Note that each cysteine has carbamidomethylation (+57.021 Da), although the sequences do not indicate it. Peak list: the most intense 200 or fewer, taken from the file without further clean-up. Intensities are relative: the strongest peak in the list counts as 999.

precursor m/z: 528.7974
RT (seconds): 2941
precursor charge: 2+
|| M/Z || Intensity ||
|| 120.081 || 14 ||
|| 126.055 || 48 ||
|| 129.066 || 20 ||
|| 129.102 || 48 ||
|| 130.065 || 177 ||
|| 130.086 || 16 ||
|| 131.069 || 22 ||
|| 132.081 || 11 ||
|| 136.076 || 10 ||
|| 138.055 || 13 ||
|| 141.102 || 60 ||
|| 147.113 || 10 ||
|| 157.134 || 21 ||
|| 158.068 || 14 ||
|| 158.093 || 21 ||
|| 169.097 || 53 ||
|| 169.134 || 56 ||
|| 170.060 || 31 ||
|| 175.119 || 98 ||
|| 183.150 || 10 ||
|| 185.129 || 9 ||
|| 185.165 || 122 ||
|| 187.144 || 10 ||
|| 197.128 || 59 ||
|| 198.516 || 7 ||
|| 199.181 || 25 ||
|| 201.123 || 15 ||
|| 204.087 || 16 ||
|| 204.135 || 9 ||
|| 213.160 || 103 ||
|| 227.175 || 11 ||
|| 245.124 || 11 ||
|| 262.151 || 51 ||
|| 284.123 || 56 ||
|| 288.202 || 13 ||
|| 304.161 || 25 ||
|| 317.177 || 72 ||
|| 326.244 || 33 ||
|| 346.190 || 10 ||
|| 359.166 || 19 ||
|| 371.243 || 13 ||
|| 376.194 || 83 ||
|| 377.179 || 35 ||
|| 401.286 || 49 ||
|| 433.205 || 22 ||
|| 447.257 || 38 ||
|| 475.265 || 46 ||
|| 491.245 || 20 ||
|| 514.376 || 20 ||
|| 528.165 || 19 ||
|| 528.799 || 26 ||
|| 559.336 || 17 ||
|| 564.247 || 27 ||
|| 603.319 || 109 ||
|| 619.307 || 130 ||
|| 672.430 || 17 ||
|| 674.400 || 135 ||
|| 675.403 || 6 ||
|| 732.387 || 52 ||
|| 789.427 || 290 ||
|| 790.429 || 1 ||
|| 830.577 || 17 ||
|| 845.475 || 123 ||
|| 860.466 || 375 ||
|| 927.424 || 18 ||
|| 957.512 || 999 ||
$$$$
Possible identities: {"VPADCILLR": "99%"}
PTMs: only the fixed ones; Formula: C46H81N13O13S; Intensity explained: 57%; Bond coverage: 7 of 8; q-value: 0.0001; Species: Plasmodium falciparum; Measured neutral mass: 1055.580 Da
Peak annotations: 175.119 y1, 288.202 y2, 401.286 y3, 674.400 y5, 789.427 y6, 860.466 y7, 957.512 y8, 197.128 b2, 158.093 y1-NH3, 169.134 a2, 528.799 precursor²⁺, 141.102 int(PA-CO), 169.097 int(PA), 199.181 int(IL-CO), 227.175 int(IL), 284.123 int(PAD), 675.403 y5 13C, 790.429 y6 13C

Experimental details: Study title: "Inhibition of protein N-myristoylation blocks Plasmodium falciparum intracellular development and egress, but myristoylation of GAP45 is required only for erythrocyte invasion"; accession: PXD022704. The sample material stems from Plasmodium falciparum 3D7. Saponin-lysed parasites; YnMyr-labelled proteins clicked to AzTB biotin, neutravidin-enriched, reduced, alkylated, on-bead trypsin digested, StageTip desalted; nanoLC C18 50 cm, Q Exactive DDA HCD, label-free quantification. Sample details: strain: 3D7; material: schizont-stage parasites (saponin-lysed infected erythrocytes); treatment: vehicle (DMSO); time: 11 hours labelling, 34 to 45 hours post-invasion; medium: RPMI 1640 with Albumax II; extract: YnMyr-labelled proteins, neutravidin enriched. Digestion of the proteins employed trypsin. Spectra from Q Exactive.